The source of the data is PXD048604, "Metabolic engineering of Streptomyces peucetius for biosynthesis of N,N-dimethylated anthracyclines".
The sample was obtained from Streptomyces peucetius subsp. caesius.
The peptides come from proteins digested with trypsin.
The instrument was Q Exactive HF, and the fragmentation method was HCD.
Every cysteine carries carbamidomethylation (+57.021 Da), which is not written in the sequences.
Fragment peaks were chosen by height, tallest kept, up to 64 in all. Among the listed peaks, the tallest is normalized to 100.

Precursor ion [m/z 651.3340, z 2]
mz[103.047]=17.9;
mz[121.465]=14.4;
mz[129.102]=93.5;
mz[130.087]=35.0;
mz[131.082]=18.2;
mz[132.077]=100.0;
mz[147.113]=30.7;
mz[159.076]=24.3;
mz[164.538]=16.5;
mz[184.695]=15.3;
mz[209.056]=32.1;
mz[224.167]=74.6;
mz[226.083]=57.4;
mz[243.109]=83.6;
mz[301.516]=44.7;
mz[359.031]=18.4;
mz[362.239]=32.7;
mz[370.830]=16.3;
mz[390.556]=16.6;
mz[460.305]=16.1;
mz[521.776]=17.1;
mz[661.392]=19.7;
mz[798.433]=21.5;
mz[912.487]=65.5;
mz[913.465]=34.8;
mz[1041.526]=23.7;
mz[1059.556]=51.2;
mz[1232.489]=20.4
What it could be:
1. NQFGGHAVESKK [very strong]
Modified residues: none
Calculated mass: 1300.6524 Da
Protein's organism: Streptomyces peucetius
Fragment ions: 129.10 -> y1-H2O+; 243.11 -> b2+; 912.49 -> y9+; 226.08 -> b2-NH3+; 1059.56 -> y10+; 130.09 -> y1-NH3+; 362.24 -> y3+; 147.11 -> y1+; 661.39 -> y6+